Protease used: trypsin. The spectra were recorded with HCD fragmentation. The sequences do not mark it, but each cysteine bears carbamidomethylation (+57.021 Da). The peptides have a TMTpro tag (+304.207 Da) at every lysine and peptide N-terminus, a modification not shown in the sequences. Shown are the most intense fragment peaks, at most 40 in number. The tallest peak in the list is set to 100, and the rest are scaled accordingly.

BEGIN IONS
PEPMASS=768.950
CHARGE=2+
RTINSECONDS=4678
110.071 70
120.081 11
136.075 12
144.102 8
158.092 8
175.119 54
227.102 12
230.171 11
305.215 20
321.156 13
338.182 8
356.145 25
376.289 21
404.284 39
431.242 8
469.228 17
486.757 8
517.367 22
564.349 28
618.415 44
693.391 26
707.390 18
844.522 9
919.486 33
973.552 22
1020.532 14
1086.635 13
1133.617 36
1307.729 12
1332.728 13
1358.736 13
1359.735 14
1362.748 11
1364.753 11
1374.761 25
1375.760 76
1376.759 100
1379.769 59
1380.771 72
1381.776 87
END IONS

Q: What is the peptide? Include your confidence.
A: VLTPEELLYR, 0.99

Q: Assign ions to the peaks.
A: 175.119 y1, 338.182 y2, 564.349 y4, 693.391 y5, 919.486 y7, 1020.532 y8, 1133.617 y9, 404.284 b1, 517.367 b2, 618.415 b3, 973.552 b6, 1086.635 b7, 158.092 y1-NH3, 321.156 y2-NH3, 376.289 a1, 356.145 int PEE, 469.228 int PEEL, 136.075 imm. Y, 305.215 tag ion

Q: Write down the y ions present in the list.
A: y1, y2, y4, y5, y7, y8 and y9.

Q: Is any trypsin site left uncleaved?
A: Missed cleavages: none.

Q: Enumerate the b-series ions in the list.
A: b1, b2, b3, b6 and b7.